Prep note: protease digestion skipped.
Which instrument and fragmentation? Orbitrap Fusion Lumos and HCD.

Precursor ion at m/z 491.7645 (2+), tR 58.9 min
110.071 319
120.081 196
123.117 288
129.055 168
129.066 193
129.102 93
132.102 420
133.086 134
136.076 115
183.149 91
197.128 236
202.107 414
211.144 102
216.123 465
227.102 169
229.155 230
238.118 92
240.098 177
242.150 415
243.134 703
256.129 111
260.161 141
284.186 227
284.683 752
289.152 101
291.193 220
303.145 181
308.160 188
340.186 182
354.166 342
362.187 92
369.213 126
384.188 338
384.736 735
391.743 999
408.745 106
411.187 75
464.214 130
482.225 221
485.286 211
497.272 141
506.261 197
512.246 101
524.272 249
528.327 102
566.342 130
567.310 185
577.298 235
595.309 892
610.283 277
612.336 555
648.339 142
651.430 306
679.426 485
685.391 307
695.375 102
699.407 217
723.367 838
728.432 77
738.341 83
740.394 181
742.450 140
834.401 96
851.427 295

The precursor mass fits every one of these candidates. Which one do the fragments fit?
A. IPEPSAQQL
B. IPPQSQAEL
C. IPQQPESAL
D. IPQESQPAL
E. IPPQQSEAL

The answer is IPEPSAQQL, option A.

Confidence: 0.98
Ions assigned: 132.10 [y1 +L], 260.16 [y2 +Q], 211.14 [b2 +IP], 340.19 [b3 +E], 524.27 [b5 +PS], 595.31 [b6 +A], 723.37 [b7 +Q], 851.43 [b8 +Q], 242.15 [y2-H2O], 243.13 [y2-NH3], 506.26 [b5-H2O], 577.30 [b6-H2O], 834.40 [b8-NH3], 183.15 [a2], 567.31 [a6], 695.38 [a7], 238.12 [internal PSA-H2O], 256.13 [internal PSA], 384.19 [internal PSAQ], 411.19 [internal PEPS], 482.23 [internal PEPSA], 512.25 [internal PSAQQ], 610.28 [internal PEPSAQ]